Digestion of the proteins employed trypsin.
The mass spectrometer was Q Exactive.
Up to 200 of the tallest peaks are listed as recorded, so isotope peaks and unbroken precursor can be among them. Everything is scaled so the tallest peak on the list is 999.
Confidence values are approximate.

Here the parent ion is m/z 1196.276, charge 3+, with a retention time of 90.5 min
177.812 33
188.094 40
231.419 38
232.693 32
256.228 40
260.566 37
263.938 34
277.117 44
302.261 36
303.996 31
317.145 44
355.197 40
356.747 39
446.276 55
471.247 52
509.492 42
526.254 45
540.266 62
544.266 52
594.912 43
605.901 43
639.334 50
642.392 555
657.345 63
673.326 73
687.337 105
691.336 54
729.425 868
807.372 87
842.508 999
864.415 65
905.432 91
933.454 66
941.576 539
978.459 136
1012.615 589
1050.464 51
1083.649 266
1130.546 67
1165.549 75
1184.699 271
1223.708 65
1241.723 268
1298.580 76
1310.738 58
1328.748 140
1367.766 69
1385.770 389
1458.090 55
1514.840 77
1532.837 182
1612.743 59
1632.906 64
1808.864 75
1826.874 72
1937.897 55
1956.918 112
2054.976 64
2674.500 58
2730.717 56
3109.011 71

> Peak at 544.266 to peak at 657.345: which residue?
The spacing of 113.079 matches leucine or isoleucine (L/I), whose residue mass is 113.084.

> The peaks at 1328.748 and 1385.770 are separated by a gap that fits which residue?
Difference 57.022, in line with glycine (G) (residue mass 57.021).

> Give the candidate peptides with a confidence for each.
  VSIDELFESYDKGELTEVFGSGTAAVISPVGTLR [0.99]

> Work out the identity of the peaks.
- 277.117: int. FE
- 317.145: int. SGTA
- 355.197: int. PVGT
- 446.276: y4
- 471.247: int. IDEL
- 526.254: b5-H2O
- 544.266: b5
- 639.334: b6-H2O
- 642.392: y6
- 657.345: b6
- 729.425: y7
- 842.508: y8
- 905.432: b16-NH3²⁺
- 933.454: b8
- 941.576: y9
- 978.459: b17²⁺
- 1012.615: y10
- 1083.649: y11
- 1165.549: b10-H2O
- 1184.699: y12
- 1223.708: y13-H2O
- 1241.723: y13
- 1298.580: b11
- 1310.738: y14-H2O
- 1328.748: y14
- 1367.766: y15-H2O
- 1385.770: y15
- 1514.840: y16-H2O
- 1532.837: y16
- 1612.743: b14
- 1808.864: b16-H2O
- 1826.874: b16
- 1937.897: b17-H2O
- 2054.976: b18